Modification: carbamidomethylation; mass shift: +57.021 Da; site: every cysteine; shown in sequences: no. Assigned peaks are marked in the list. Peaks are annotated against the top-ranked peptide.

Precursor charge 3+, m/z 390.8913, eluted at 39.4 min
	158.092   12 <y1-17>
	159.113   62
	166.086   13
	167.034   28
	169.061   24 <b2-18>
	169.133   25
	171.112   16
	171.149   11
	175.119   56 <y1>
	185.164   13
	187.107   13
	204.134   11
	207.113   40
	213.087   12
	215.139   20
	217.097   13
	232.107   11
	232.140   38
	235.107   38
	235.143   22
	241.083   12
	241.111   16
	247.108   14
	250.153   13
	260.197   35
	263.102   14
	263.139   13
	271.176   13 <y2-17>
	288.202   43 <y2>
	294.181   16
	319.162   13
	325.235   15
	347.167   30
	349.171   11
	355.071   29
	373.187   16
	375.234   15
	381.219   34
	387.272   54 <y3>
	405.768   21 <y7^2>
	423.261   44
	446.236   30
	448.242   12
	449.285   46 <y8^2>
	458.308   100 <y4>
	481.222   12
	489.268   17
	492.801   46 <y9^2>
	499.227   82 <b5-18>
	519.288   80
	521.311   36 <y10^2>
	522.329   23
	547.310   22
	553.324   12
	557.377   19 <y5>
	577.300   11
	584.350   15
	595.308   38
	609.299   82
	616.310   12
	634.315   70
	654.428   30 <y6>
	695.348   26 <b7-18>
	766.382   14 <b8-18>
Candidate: EGSSRPVAVLR - almost certain
Monoisotopic mass: 1169.6517 Da
Error: +0.3 ppm
Intensity explained: 35%
Backbone bonds with an ion: 10 of 10
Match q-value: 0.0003

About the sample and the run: organism=Aquifex aeolicus. Experimental condition: strain: VF5; material: cells; medium: SME mineral medium with thiosulfate under H2/CO2; time: late exponential phase; extract: total protein extract (5% SDS), S-Trap digestion. Digestion of the proteins employed trypsin. The instrument in this experiment was Q Exactive; ions were fragmented by HCD.